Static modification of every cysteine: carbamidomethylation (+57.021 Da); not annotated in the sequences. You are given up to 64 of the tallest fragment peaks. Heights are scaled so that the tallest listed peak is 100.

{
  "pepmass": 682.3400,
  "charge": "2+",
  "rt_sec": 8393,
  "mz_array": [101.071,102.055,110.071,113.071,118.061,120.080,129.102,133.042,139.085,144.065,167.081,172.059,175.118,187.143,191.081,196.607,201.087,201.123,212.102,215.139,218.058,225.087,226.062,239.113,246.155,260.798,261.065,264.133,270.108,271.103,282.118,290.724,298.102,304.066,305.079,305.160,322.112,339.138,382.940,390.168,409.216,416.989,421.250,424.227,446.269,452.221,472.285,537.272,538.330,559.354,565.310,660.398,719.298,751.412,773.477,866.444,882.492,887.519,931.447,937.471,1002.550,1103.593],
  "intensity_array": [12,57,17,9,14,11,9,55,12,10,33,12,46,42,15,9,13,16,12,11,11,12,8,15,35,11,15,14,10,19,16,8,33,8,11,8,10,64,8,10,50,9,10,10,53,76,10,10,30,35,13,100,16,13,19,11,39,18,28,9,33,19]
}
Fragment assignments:
y1 +R	175.118
y2 +A	246.155
y4 +TV	446.269
y5 +L	559.354
y6 +T	660.398
y7 +L	773.477
y8 +N	887.519
y9 +D	1002.550
y10 +T	1103.593
b2 +(carb)-GC	261.065
Imm-C(cam)	133.042
Proposed peptide: (carb)-GCTDNLTLTVAR (0.90)
PTMs: carbamylation on the N-terminus
Molecular formula: C54H94N18O21S
Calculated monoisotopic mass: 1362.6562 Da
Matched intensity: 32%
Cleavages seen: 9 of 11
Source protein: PDZ and LIM domain protein 1 (PDLIM1, O00151)
Neutral mass: 1362.665 Da
Residues the ladder does not order: G1-C2, T9-V10

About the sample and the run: Source species: Homo sapiens. The sample: material: eutopic endometrial stromal cells; method: SILAC spike-in standard, Q Exactive LC-MS/MS. Protein cleavage by trypsin. Fragmentation: HCD.